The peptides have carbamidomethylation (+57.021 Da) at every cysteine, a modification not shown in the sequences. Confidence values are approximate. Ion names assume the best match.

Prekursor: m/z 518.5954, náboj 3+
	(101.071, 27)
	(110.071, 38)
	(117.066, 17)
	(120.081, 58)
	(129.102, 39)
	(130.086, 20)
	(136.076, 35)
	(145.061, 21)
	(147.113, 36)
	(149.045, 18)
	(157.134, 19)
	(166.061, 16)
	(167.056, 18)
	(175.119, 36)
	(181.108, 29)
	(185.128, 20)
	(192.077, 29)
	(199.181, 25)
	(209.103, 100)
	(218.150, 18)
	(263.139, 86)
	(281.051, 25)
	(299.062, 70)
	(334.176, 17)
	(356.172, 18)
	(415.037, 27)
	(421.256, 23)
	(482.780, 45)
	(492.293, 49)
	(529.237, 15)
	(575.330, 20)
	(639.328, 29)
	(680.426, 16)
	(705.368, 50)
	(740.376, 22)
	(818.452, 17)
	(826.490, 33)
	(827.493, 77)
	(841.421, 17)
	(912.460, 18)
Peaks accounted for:
mz,ion
175.119,y1 +R
421.256,y3 +FV
492.293,y4 +A
639.328,y5 +M(ox)
740.376,y6 +T
841.421,y7 +T
912.460,y8 +A
705.368,y13++
145.061,b2 +GS
529.237,b6
575.330,y5-CH4SO
117.066,a2
101.071,Q immonium
120.081,F immonium
Top candidate: GSGQQAIATTM(ox)AFVR - near certain, 99%
Error: -1.5 ppm
Bond coverage: 9 of 14
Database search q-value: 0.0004
Species: Streptomyces albidoflavus
Neutral mass: 1552.764 Da

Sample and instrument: Digestion was done with trypsin. Fragmentation by HCD; spectra measured on Orbitrap Exploris 480.